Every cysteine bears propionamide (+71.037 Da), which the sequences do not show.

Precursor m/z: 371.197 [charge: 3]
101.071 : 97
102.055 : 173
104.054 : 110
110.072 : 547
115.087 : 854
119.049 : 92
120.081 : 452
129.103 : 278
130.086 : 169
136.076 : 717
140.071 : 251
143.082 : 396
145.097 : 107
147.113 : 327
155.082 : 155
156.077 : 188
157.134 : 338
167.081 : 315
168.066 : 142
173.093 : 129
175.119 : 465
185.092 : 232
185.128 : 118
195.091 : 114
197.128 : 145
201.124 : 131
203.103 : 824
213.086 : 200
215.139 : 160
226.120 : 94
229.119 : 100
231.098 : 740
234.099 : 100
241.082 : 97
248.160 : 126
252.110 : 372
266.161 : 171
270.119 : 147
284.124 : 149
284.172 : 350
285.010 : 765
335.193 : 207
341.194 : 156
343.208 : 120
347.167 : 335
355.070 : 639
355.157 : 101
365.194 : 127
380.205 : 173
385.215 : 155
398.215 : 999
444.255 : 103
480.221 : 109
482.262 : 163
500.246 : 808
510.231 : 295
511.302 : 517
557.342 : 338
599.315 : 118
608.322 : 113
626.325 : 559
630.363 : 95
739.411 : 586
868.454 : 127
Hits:
  AATELDIGGHK	near certain, 99%
Mods: none | Elemental formula: C47H78N14O17 | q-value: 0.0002 | Precursor neutral mass: 1110.569 Da | Order not shown by the fragments: none
Peak labels: 102.055 (imm E), 110.072 (imm H), 115.087 (a2), 129.103 (y1-18), 130.086 (y1-17), 143.082 (b2), 147.113 (y1), 226.120 (b3-18), 252.110 (internal GGH), 266.161 (y2-18), 284.172 (y2), 341.194 (y3), 365.194 (parent-18^3), 380.205 (y4-18), 398.215 (y4), 511.302 (y5), 608.322 (y6-18), 626.325 (y6), 739.411 (y7), 868.454 (y8)

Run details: Enzymatic digestion was performed using trypsin. Analysis was carried out on Q Exactive.